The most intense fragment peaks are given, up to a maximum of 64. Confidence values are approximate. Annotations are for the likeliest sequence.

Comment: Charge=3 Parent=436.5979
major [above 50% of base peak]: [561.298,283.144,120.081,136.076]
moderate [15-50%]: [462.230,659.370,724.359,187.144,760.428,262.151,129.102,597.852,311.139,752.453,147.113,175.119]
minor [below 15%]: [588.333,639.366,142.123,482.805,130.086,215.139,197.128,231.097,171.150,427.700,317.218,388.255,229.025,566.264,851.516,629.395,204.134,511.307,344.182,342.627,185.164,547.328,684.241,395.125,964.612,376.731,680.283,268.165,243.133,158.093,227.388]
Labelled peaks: 147.11 [y1] | 511.31 [y4] | 639.37 [y5] | 752.45 [y6] | 376.73 [y6++] | 851.52 [y7] | 964.61 [y8] | 482.81 [y8++] | 547.33 [y9++] | 597.85 [y10++] | 215.14 [b2] | 344.18 [b3] | 129.10 [y1-H2O] | 130.09 [y1-NH3] | 197.13 [b2-H2O] | 187.14 [a2]
Leading candidate: LTELVLQAHRK (confidence 0.99)
Modified residues: none
Formula: C58H102N18O16
Precursor mass error: -0.2 ppm
Bond coverage: 8 of 10
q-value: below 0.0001
Protein: Ras-related protein Rab-15 (RAB15, P59190)
Species: Homo sapiens
Precursor neutral mass: 1306.772 Da

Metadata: Species: Homo sapiens. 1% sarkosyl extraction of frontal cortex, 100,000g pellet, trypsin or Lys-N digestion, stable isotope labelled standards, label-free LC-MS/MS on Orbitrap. Experimental condition: material: frontal cortex; clinical group: Alzheimer's disease. For digestion, trypsin was used. Fragmentation by HCD; spectra measured on Orbitrap Eclipse.